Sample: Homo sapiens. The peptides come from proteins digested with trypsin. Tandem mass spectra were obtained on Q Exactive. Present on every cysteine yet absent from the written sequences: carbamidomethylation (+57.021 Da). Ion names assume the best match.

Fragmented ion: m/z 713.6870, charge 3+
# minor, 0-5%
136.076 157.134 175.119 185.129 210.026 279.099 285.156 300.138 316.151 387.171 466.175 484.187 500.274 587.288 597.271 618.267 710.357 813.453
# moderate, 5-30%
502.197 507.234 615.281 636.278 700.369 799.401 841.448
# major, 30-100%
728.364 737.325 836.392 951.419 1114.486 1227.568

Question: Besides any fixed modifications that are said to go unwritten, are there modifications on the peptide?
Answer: None.

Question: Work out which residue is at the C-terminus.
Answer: Arginine, written R.

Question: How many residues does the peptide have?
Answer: Number of residues: 19.

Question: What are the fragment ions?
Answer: 175.119: y1+, 507.234: y4+, 636.278: y5+, 737.325: y6+, 836.392: y7+, 951.419: y8+, 1114.486: y9+, 1227.568: y10+, 185.129: b2+, 799.401: b8+, 618.267: y5-H2O+, 157.134: a2+, 279.099: YD internal, 300.138: PMA internal, 316.151: SDL internal, 387.171: PMAS internal, 502.197: PMASD internal, 615.281: PMASDL internal, 136.076: Imm-Y

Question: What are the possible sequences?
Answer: ALPMASDLLLYDVTENSMR
Confidence in the match: high, 99%

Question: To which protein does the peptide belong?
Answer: Collagen alpha-1(XIV) chain (COL14A1, Q05707), residues 442 to 460.

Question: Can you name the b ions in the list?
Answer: b2 and b8.

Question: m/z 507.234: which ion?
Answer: m/z 507.234 corresponds to y4+, i.e. the last 4 residues (NSMR), charge 1+.

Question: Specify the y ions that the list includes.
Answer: y1, y4, y5, y6, y7, y8, y9 and y10.